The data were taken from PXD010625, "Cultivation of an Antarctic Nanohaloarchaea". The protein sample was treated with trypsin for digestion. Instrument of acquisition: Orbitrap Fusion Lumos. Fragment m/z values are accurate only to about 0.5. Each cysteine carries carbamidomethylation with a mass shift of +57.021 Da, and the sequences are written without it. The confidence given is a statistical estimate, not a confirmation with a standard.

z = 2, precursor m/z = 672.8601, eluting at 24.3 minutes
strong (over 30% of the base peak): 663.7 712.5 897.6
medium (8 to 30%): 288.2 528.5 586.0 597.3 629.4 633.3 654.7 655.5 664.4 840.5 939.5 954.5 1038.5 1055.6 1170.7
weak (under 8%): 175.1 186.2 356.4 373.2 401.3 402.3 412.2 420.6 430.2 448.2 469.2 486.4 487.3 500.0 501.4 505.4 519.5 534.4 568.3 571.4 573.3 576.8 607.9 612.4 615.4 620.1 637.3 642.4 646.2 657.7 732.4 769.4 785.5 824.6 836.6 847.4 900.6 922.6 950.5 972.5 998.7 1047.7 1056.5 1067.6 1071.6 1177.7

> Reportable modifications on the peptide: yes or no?
No, nothing to report.

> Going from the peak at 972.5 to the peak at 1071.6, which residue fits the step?
That is a gap of 99.1, so it matches valine (V) (residue mass 99.1).

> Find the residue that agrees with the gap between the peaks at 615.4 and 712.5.
The residue matching the gap of 97.1 is proline (P), residue mass 97.1.

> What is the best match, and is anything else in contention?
{"SSDGTGKPEIVVR": "high, 99%"}

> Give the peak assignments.
y3+ (373.2), b5-H2O+ (430.2), b5+ (448.2), y4-NH3+ (469.2), y4+ (486.4), b6-H2O+ (487.3), y10++ (528.5), y11++ or b12++ (586.0), y5+ (615.4), y12++ (629.4), b7+ (633.3), p-H2O++ (663.7), y6+ (712.5), y7+ (840.5), y8+ (897.6), b10-H2O+ (954.5), b10+ (972.5), y9+ (998.7), y10-NH3+ (1038.5), y10+ (1055.6), y10+ isotope (1056.5), b11+ (1071.6), y11+ (1170.7)

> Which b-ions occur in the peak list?
b5, b7, b10 and b11.